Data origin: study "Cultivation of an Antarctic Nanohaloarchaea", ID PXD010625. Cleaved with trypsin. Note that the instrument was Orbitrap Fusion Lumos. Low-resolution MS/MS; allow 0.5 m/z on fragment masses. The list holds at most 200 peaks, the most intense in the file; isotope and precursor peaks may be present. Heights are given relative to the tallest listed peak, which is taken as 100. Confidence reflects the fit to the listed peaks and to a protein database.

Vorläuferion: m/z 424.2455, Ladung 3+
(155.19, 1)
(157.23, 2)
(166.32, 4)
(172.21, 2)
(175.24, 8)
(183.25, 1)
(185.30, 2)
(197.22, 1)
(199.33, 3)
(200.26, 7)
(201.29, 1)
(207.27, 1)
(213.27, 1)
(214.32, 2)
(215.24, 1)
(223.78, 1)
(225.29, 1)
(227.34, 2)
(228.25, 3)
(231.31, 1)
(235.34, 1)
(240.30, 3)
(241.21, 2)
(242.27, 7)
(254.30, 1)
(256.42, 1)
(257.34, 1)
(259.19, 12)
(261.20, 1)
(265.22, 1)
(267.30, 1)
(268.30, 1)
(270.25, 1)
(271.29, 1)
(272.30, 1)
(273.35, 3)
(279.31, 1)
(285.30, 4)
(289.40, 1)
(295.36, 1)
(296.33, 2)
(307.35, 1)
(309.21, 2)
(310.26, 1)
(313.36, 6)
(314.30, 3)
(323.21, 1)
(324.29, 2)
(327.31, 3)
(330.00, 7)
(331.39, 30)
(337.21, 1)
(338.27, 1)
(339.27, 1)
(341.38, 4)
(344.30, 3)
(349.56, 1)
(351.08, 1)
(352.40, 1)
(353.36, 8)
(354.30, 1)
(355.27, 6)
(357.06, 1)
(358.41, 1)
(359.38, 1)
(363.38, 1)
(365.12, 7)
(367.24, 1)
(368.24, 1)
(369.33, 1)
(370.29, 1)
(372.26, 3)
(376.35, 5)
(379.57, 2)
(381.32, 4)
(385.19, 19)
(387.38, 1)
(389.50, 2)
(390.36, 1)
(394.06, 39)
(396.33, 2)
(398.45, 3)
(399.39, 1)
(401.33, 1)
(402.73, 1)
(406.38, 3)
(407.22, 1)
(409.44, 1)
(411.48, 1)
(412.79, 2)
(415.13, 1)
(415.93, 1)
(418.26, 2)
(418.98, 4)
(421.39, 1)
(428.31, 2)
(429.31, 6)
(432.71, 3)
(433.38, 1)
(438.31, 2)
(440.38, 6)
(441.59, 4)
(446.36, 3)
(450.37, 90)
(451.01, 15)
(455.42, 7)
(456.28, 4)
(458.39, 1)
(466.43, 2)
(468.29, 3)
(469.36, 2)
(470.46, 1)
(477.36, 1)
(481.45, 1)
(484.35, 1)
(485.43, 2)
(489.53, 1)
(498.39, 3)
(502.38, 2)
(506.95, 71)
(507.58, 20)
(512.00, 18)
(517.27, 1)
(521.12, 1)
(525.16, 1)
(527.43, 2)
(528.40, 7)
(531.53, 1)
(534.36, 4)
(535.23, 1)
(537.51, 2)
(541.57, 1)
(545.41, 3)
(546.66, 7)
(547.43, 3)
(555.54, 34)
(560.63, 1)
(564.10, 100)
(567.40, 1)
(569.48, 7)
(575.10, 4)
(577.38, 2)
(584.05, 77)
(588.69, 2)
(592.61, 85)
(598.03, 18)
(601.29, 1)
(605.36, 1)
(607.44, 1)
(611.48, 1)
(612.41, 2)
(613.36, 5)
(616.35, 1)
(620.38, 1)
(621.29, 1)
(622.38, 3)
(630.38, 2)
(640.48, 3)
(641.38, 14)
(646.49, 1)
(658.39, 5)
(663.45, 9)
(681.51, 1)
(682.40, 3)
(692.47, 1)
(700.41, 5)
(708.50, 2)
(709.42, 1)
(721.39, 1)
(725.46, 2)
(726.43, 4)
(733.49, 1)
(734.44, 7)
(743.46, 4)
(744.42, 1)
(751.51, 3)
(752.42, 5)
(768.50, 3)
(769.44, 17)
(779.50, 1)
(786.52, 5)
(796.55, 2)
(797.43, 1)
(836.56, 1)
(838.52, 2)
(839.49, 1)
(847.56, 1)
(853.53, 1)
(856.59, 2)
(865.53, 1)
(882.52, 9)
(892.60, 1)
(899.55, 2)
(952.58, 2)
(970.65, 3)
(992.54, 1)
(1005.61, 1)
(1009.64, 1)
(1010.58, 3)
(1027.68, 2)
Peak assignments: 564.10 -> y9++ | 450.37 -> y7++ | 592.61 -> y10++ | 506.95 -> y8++ | 394.06 -> y6++ | 331.39 -> y2 | 385.19 -> y6-H2O++ or y6-NH3++ | 769.44 -> y6-NH3 | 641.38 -> y5-NH3 | 259.19 -> b3 | 882.52 -> y7-NH3 | 175.24 -> y1 | 786.52 -> y6 | 613.36 -> b6 | 726.43 -> b7 | 446.36 -> y3 | 372.26 -> b4 | 545.41 -> y4 | 899.55 -> y7 | 485.43 -> b5
Top candidate: SGNLLQLVDRR - 0.99
Modifications: none
Calculated mass: 1269.7153 Da
Share of listed intensity explained: 48%
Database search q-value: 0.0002
Measured neutral mass: 1269.715 Da
Residues the ladder does not order: none